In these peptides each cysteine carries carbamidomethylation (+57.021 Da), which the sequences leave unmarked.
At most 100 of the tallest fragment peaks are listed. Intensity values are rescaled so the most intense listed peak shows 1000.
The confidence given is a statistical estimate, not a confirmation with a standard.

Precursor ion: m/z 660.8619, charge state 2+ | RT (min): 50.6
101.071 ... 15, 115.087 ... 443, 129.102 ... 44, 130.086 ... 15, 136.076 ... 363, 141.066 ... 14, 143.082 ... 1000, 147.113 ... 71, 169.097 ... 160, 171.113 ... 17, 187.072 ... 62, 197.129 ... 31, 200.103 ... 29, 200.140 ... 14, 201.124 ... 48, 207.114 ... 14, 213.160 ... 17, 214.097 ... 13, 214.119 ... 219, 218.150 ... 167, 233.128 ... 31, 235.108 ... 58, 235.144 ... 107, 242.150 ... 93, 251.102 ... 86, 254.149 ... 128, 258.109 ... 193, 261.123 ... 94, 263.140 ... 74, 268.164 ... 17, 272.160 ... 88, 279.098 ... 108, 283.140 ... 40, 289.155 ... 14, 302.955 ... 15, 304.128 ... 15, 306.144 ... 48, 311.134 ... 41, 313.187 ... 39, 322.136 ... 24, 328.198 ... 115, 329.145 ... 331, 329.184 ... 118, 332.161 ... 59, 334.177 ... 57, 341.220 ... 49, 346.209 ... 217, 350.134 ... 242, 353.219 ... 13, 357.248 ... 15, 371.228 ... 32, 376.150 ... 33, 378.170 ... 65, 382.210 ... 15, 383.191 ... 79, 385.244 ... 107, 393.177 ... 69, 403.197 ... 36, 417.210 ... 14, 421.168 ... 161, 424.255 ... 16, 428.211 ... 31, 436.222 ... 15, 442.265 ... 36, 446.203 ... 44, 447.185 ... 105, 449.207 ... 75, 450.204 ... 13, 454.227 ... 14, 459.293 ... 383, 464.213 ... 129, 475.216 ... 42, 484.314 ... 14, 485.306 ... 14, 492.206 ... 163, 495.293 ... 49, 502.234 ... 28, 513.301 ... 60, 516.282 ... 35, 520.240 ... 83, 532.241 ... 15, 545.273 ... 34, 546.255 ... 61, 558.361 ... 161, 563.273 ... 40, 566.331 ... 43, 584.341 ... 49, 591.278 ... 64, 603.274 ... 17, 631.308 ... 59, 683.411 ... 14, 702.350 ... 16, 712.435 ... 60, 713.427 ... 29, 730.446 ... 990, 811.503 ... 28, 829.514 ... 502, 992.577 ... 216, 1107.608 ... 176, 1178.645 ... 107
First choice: AAADYVATVLQAK
Estimated probability: 99%
Modified residues: none; Monoisotopic mass: 1319.7085 Da; Intensity explained: 79%; From protein: Branched-chain amino acid ABC transporter (FRAAL0725, Q0RSR2); Residues: 146-158; Taxon: Frankia alni; Measured neutral mass: 1319.709 Da; Order not shown by the fragments: A7-T8
What each peak is:
147.113  y1
218.150  y2
346.209  y3
459.293  y4
558.361  y5
730.446  y7
829.514  y8
992.577  y9
1107.608  y10
1178.645  y11
143.082  b2
214.119  b3
329.145  b4
492.206  b5
591.278  b6
129.102  y1-18
130.086  y1-17
200.140  y2-18
201.124  y2-17
328.198  y3-18
329.184  y3-17
442.265  y4-17
712.435  y7-18
811.503  y8-18
311.134  b4-18
115.087  a2
464.213  a5
171.113  internal VA
187.072  internal AD
200.103  internal QA
213.160  internal VL
235.144  internal YV-28
242.150  internal LQ
251.102  internal DY-28
254.149  internal VAT-18
258.109  internal AAD
263.140  internal YV
272.160  internal VAT
279.098  internal DY
313.187  internal LQA
334.177  internal YVA
341.220  internal VLQ
350.134  internal ADY
371.228  internal VATV
385.244  internal ATVL
449.207  internal ADYV
101.071  Imm-Q
136.076  Imm-Y

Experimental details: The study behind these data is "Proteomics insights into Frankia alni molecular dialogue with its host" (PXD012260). The material is from Frankia alni ACN14a. Sample conditions: strain: ACN14a. Proteolytic enzyme: trypsin. These spectra were measured on Q Exactive.